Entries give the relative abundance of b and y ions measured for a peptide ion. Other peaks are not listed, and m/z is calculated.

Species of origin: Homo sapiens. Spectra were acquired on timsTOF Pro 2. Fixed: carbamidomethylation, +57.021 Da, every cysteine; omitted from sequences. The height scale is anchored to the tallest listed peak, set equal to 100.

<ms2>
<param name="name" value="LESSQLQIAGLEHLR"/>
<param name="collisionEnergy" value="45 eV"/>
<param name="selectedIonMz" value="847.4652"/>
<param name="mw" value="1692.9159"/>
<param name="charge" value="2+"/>
<masses>243.134 288.203 330.166 425.262 545.257 554.305 658.341 667.389 724.410 786.399 795.447 899.483 908.531 970.520 1036.590 1149.674 1277.732 1364.765 1451.797</masses>
<heights>58 100 39 45 37 39 65 73 99 65 99 39 96 24 55 14 21 9 23</heights>
<annotation>"b2" "y2" "b3" "y3" "b5" "y4" "b6" "y5" "y6" "b7" "y7" "b8" "y8" "b9" "y9" "y10" "y11" "y12" "y13"</annotation>
</ms2>

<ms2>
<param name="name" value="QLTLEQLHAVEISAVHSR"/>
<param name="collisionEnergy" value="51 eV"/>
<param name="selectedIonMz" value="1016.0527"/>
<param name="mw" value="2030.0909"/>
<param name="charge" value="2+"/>
<masses>343.198 569.315 585.324 656.347 713.383 769.432 826.467 898.474 963.526 997.543 1068.580 1133.631 1205.639 1318.723</masses>
<heights>32 72 70 100 76 70 82 79 96 60 94 99 22 82</heights>
<annotation>"b3" "y5" "b5" "y6" "b6" "y7" "b7" "y8" "b8" "y9" "y10" "b10" "y11" "y12"</annotation>
</ms2>

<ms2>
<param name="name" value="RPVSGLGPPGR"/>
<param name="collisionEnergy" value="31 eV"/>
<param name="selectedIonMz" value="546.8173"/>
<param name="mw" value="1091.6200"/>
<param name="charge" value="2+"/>
<masses>483.267 610.367 653.373 667.389 740.405 839.473 918.516 936.526</masses>
<heights>90 76 80 100 42 52 42 46</heights>
<annotation>"y5" "b6" "y7" "b7" "y8" "y9" "b10" "y10"</annotation>
</ms2>

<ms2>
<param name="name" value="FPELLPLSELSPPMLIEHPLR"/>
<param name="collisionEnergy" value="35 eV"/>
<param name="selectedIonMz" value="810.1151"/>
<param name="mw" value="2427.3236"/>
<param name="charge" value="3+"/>
<masses>374.171 382.724 385.256 487.255 522.315 553.313 600.339 601.839 645.355 651.357 697.392 764.441 766.419 809.935 810.476 877.525 897.508 915.003 971.545 1008.566 1026.551 1092.609 1105.619 1139.635 1202.671 1226.667 1289.703 1551.813</masses>
<heights>42 39 12 49 25 32 75 100 38 9 5 44 20 5 17 20 18 34 31 28 20 17 5 18 12 10 9 13</heights>
<annotation>"b3" "y6 2+" "y3" "b4" "y4" "y9 2+" "b5" "y10 2+" "y11 2+" "y5" "b6" "y6" "y13 2+" "y14 2+" "b7" "y7" "b8" "y16 2+" "y17 2+" "y8" "b9" "y19 2+" "y9" "b10" "y10" "b11" "y11" "b14"</annotation>
</ms2>

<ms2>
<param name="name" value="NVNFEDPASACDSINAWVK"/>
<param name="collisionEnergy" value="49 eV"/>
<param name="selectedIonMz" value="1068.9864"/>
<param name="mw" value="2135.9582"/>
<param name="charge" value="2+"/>
<masses>328.162 475.230 503.298 604.273 617.341 719.299 887.389 932.484 1163.551 1250.583 1321.620 1418.673 1533.700</masses>
<heights>79 75 76 31 98 100 67 79 56 50 96 56 48</heights>
<annotation>"b3" "b4" "y4" "b5" "y5" "b6" "b8" "y8" "y10" "y11" "y12" "y13" "y14"</annotation>
</ms2>

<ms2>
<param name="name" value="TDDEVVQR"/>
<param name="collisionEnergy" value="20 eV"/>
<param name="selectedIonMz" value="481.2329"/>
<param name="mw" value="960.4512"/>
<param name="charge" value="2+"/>
<masses>217.082 303.178 332.109 402.246 461.151 501.314 560.220 630.357 659.288 745.384 787.347 860.411</masses>
<heights>22 23 32 66 37 55 23 41 21 100 15 29</heights>
<annotation>"b2" "y2" "b3" "y3" "b4" "y4" "b5" "y5" "b6" "y6" "b7" "y7"</annotation>
</ms2>

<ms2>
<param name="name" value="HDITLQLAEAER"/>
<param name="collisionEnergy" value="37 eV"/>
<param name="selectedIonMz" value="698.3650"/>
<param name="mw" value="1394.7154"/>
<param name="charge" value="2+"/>
<masses>366.177 575.278 688.362 816.421 892.489 1030.553 1092.568 1143.637 1258.664</masses>
<heights>46 100 38 44 39 41 52 34 31</heights>
<annotation>"b3" "y5" "y6" "y7" "b8" "y9" "b10" "y10" "y11"</annotation>
</ms2>

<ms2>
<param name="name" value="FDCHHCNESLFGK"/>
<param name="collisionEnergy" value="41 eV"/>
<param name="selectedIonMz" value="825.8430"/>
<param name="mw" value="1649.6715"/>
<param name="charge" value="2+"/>
<masses>204.134 263.103 351.203 423.133 464.287 551.319 560.192 680.361 697.251 794.404 857.282 954.435 1091.494 1100.367 1187.399 1228.553 1300.483 1447.552 1504.573</masses>
<heights>62 81 68 99 54 38 100 44 81 55 51 48 83 46 42 76 74 83 14</heights>
<annotation>"y2" "b2" "y3" "b3" "y4" "y5" "b4" "y6" "b5" "y7" "b6" "y8" "y9" "b8" "b9" "y10" "b10" "b11" "b12"</annotation>
</ms2>

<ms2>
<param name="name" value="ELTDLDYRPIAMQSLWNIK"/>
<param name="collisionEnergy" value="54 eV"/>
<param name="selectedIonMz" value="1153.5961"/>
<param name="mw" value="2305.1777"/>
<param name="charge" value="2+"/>
<masses>374.240 560.319 687.320 1006.484 1216.621 1287.658 1300.708</masses>
<heights>100 81 51 74 65 73 50</heights>
<annotation>"y3" "y4" "b6" "b8" "b10" "b11" "y11"</annotation>
</ms2>

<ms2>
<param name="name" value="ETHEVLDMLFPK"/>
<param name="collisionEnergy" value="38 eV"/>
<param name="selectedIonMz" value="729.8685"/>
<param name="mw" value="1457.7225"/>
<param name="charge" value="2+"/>
<masses>368.156 391.234 497.199 596.267 635.359 750.385 824.378 863.470 955.419 962.538 1068.503 1091.581</masses>
<heights>39 18 53 100 47 42 23 53 18 5 55 47</heights>
<annotation>"b3" "y3" "b4" "b5" "y5" "y6" "b7" "y7" "b8" "y8" "b9" "y9"</annotation>
</ms2>

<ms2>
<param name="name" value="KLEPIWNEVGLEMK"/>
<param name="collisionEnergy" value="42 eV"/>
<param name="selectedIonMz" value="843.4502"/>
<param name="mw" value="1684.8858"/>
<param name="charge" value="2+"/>
<masses>278.153 371.229 407.196 577.301 581.366 676.370 767.445 805.412 881.488 919.455 1010.531 1105.535 1109.599 1166.620 1218.619 1279.704 1315.672 1408.747 1444.714</masses>
<heights>24 100 45 54 65 45 30 38 47 77 64 19 14 22 24 16 66 21 9</heights>
<annotation>"y2" "b3" "y3" "y5" "b5" "y6" "b6" "y7" "b7" "y8" "b8" "y9" "b9" "b10" "y10" "b11" "y11" "b12" "y12"</annotation>
</ms2>

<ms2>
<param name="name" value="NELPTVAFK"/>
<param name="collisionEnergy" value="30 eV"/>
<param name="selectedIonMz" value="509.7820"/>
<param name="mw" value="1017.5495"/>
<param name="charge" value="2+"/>
<masses>244.093 294.181 357.177 464.287 565.334 662.387 775.471</masses>
<heights>93 100 64 76 67 51 53</heights>
<annotation>"b2" "y2" "b3" "y4" "y5" "y6" "y7"</annotation>
</ms2>